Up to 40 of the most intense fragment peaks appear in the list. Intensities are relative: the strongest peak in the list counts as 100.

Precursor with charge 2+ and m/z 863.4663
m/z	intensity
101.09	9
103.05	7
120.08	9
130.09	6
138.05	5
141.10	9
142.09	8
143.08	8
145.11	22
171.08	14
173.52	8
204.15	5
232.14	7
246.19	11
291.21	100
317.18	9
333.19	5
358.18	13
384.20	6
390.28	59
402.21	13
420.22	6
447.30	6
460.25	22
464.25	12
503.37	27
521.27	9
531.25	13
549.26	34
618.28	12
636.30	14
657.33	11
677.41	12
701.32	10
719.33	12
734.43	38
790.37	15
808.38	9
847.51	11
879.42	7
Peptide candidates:
1. (itraq4)-STSESTAALGC(pam)LVK(itraq4)	90%
Modifications: an iTRAQ 4-plex tag on the N-terminus, propionamide on C11 and an iTRAQ 4-plex tag on K14 | Calculated mass: 1724.9222 Da | Precursor mass error: -2.4 ppm | Matched intensity: 71% | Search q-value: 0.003
Assigned peaks: {"291.21": "y1+", "390.28": "y2+", "734.43": "y5+", "549.26": "b4+", "503.37": "y3+", "145.11": "tag ion", "790.37": "b7-H2O+", "636.30": "b5+", "531.25": "b4-H2O+", "402.21": "b3-H2O+", "677.41": "y4+", "719.33": "b6-H2O+", "618.28": "b5-H2O+", "847.51": "y6+", "808.38": "b7+", "521.27": "a4+", "143.08": "internal-AA", "879.42": "b8+", "232.14": "b1+", "420.22": "b3+", "204.15": "a1+", "333.19": "b2+"}

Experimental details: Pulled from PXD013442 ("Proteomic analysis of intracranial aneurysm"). The origin of the sample is Homo sapiens. The sample: material: brain vessel tissue; groups in itraq mix: control and three intracranial aneurysm subgroups (pooled). Cleavage enzyme: trypsin. Fragmentation was carried out by HCD, with LTQ Orbitrap as the instrument.